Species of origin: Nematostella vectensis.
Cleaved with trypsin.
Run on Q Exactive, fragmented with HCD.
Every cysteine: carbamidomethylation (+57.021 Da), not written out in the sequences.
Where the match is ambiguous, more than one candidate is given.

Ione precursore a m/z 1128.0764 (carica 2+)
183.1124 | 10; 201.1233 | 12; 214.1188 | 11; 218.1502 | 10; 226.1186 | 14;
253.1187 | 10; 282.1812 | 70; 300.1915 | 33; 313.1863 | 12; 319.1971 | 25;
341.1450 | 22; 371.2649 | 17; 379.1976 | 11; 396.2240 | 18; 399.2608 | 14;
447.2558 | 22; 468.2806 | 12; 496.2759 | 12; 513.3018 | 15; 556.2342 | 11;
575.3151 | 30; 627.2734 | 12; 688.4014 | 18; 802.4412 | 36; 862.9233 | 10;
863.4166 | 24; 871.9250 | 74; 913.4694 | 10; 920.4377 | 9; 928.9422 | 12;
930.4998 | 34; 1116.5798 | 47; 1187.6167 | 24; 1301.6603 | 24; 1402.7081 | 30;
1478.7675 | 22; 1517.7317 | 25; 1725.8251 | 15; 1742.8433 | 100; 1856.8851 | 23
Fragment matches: 1742.8433 = y15; 871.9250 = y15^2; 282.1812 = b3-H2O; 1116.5798 = y9; 802.4412 = y7; 930.4998 = y8; 300.1915 = b3; 1402.7081 = y12; 575.3151 = y5; 319.1971 = y3; 1517.7317 = y13; 1187.6167 = y10; 1301.6603 = y11; 863.4166 = y15-NH3^2; 1856.8851 = y16; 341.1450 = int(PQD); 447.2558 = y4; 688.4014 = y6; 371.2649 = a4; 513.3018 = b5; 1725.8251 = y15-NH3; 399.2608 = b4; 226.1186 = int(PQ); 201.1233 = b2; 496.2759 = b5-NH3; 313.1863 = int(VVN); 627.2734 = int(PQDTNA); 928.9422 = y16^2; 214.1188 = int(VN); 556.2342 = int(PQDTN); 218.1502 = y2; 183.1124 = b2-H2O; 913.4694 = y8-NH3; 862.9233 = y15-H2O^2; 920.4377 = y16-NH3^2
Assignment: LSVVNPQDTNAWQNLQQTAK - 99%
Mods: none | Chemical formula: C97H155N29O33 | Calculated monoisotopic mass: 2254.1342 Da | Precursor mass error: +1.8 ppm | Matched intensity: 92% | Bonds covered: 16 of 19 | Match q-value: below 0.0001 | Species: Nematostella vectensis | Measured neutral mass: 2254.138 Da | Residues the ladder does not order: L1-S2, P6-Q7, A19-K20